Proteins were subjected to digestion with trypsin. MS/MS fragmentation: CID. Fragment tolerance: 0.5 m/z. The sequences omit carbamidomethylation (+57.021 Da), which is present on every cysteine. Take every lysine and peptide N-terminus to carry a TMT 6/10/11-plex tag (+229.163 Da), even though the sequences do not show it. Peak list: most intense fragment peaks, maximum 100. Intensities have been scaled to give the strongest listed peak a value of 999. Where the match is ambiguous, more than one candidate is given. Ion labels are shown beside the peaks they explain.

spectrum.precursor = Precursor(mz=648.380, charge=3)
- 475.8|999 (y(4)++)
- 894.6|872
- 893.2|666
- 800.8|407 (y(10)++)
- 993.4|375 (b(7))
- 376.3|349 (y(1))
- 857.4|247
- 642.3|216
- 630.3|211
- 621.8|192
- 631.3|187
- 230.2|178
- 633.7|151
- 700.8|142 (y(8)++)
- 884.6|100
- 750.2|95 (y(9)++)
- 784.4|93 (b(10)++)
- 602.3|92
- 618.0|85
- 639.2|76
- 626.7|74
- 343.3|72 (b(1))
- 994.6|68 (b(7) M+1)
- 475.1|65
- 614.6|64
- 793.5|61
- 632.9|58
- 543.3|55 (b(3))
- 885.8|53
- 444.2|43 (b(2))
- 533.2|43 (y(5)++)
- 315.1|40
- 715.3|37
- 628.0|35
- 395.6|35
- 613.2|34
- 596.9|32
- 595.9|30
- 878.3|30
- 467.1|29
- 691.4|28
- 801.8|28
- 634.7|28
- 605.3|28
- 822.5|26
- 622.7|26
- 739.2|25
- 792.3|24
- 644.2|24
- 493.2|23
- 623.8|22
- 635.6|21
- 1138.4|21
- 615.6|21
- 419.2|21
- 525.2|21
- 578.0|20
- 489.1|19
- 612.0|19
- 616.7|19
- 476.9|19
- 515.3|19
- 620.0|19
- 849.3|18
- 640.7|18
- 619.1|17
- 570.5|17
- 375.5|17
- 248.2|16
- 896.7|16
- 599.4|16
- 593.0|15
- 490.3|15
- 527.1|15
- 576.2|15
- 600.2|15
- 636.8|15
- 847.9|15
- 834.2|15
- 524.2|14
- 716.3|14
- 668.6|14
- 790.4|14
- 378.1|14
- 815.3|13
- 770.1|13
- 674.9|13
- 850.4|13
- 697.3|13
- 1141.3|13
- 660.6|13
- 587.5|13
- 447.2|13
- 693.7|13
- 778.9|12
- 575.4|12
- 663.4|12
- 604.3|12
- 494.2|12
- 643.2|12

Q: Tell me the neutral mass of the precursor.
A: Using (m/z − 1.00728) × 3, the mass is 1942.118 Da.

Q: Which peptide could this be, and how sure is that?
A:
  LTVTAYDCGKK (0.99)

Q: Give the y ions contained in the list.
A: y1, y4, y5, y8, y9 and y10.

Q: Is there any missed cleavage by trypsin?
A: 1 found, after K10.